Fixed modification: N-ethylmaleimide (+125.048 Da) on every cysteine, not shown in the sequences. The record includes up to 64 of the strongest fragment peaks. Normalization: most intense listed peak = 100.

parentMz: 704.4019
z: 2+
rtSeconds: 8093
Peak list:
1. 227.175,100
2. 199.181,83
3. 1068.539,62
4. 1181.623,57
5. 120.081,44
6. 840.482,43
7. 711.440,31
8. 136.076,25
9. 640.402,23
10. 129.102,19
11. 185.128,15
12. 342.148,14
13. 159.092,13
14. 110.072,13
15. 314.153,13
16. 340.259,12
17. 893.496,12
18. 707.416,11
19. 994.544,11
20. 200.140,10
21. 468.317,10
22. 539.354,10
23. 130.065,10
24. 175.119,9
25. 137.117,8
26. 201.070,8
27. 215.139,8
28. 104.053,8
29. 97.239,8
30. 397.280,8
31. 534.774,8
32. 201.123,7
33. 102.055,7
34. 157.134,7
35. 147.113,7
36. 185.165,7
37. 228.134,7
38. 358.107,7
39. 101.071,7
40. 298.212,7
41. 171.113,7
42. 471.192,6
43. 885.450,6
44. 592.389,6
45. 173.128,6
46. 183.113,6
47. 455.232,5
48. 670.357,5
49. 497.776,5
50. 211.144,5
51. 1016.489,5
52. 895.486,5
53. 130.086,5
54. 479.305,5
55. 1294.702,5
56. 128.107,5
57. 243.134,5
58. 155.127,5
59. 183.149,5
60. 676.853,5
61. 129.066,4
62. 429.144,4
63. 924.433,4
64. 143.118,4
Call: ILLCEATAAVLR[Label:13C(6)15N(4)] (prob. 0.99)
PTMs: a heavy SILAC label on R12
Molecular formula: C56[13C]6H108N12[15N]4O18S
Precursor error: +4.4 ppm
Bonds covered: 11 of 11
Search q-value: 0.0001
From protein: Probable arginine--tRNA ligase, cytoplasmic (ArgRS, Q9VXN4)
Species: Drosophila melanogaster
Precursor neutral mass: 1406.789 Da
Fragment matches: 102.055: immonium E; 143.118: internal AV-CO; 171.113: internal AV; 185.128: y1; 199.181: a2; 227.175: b2; 298.212: y2; 314.153: internal LC-CO; 340.259: b3; 342.148: internal LC; 358.107: internal CE; 397.280: y3; 429.144: internal CEA; 455.232: internal LLC; 468.317: y4; 471.192: internal LCE; 534.774: y9^2; 539.354: y5; 640.402: y6; 711.440: y7; 840.482: y8; 1068.539: y9; 1181.623: y10; 1294.702: y11

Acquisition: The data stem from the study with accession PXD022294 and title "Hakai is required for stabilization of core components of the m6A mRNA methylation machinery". The sample analysed here came from Drosophila melanogaster. The proteins had been digested by trypsin. Instrument = Q Exactive Plus; fragmentation = HCD.